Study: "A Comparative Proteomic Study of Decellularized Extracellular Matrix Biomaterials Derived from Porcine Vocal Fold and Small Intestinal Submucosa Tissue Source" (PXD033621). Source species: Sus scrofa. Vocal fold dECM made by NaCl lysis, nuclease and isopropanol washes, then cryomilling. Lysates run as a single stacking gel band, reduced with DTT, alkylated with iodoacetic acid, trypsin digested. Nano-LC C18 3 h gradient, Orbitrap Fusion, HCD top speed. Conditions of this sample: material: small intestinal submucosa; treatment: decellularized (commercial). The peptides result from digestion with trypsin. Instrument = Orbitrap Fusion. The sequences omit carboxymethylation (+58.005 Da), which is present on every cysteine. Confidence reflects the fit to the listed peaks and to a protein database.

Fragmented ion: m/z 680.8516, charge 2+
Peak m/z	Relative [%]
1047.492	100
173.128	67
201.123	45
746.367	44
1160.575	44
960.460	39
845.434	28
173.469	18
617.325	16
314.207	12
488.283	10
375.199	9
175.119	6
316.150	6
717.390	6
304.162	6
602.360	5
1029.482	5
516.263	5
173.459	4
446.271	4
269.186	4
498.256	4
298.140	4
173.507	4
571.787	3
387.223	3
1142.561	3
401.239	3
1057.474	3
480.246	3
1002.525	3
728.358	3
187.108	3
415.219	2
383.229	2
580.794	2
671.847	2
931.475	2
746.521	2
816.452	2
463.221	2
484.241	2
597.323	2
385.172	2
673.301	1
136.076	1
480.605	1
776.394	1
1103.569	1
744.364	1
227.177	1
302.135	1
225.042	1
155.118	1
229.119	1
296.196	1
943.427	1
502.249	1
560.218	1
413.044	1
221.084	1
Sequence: SLLSDVEELAER
ID confidence: 99%
Mods: none
Chemical formula: C57H97N15O23
Calculated monoisotopic mass: 1359.6882 Da
Precursor mass error: +0.3 ppm
Bonds covered: 10 of 11
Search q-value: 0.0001
Measured neutral mass: 1359.689 Da
Residues whose order the peaks leave open: S1-L2
Marked peaks:
mz,ion
173.128,a2
175.119,y1
201.123,b2
227.177,internal LL
229.119,internal VE
296.196,b3-H2O
298.140,internal LSD-H2O
302.135,internal SDV
304.162,y2
314.207,b3
316.150,internal LSD
375.199,y3
383.229,b4-H2O
401.239,b4
415.219,internal LSDV
488.283,y4
498.256,b5-H2O
516.263,b5
571.787,y10-H2O²⁺
580.794,y10²⁺
597.323,b6-H2O
617.325,y5
671.847,p-H2O²⁺
728.358,y6-H2O
746.367,y6
845.434,y7
943.427,y8-NH3
960.460,y8
1029.482,y9-H2O
1047.492,y9
1142.561,y10-H2O
1160.575,y10